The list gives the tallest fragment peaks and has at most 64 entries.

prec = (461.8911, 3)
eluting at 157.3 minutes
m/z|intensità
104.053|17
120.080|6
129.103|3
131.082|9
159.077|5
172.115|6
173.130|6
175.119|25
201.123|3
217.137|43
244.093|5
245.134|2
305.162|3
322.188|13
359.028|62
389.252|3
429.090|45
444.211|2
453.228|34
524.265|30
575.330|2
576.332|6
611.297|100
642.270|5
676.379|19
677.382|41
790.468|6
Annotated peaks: {"y5": 611.297, "y3": 453.228, "y4": 524.265, "y1": 175.119, "imm M": 104.053, "y2": 322.188, "int(SA-CO)": 131.082, "a2": 173.130, "imm F": 120.080, "b6-H2O": 642.270, "int(SA)": 159.077, "int(NE)": 244.093, "y2-NH3": 305.162, "b2": 201.123, "b4": 444.211}
Possible peptides:
- ISNEESISAMFR (very strong)
Elemental formula: C58H94N16O21S | Monoisotopic mass: 1382.6500 Da | Mass error: +1.1 ppm | Intensity explained: 53% | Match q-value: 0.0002 | Protein: Ribose-phosphate pyrophosphokinase (prs, Q88PX6) | Order not fixed by the main ion series: I1-S2, N3-E4, E5-I7

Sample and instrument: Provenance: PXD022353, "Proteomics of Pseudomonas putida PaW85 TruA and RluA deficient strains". The sample was taken from Pseudomonas putida KT2440. The sample: strain: PaW85 (KT2440 isogenic); material: whole cells; genotype: truA deletion; medium: M9 glucose + casamino acids; time: mid-log phase. The protease used was trypsin. For these measurements the instrument was LTQ Orbitrap XL.